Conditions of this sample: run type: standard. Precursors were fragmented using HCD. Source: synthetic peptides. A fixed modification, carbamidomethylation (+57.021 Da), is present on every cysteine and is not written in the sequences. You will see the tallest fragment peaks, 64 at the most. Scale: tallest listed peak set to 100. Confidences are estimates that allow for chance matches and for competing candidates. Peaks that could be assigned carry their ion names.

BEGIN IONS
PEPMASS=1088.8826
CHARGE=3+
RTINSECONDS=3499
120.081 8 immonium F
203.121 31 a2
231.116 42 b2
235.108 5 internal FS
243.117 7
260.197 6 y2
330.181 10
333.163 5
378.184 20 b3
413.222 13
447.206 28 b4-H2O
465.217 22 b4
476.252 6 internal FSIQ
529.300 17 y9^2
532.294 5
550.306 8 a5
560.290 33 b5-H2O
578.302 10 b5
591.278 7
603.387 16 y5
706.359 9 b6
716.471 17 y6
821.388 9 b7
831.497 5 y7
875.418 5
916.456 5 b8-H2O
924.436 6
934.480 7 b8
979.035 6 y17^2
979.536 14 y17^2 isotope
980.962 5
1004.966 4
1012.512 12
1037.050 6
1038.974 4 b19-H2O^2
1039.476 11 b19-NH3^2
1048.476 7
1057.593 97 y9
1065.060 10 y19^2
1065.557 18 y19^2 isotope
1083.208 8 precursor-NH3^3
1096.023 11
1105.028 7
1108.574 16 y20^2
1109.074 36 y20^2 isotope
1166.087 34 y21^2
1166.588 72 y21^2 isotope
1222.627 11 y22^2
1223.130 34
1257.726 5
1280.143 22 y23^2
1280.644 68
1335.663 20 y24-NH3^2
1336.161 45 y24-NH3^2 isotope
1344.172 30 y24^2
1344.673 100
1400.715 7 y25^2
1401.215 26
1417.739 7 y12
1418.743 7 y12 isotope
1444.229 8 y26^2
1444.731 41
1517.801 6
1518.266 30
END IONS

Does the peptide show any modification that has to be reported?
No, there is none to report.

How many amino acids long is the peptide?
29 residues long.

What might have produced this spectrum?
MVFSIQDIDSGDNGRIVCSIPEDLPFVLK
Confidence in the match: firm

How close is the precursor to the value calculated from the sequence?
From the calculated m/z, 1088.8808, an error of +1.6 ppm follows.

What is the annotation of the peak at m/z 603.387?
You are looking at y5 at m/z 603.387, which corresponds to the last 5 residues (PFVLK), charge 1+.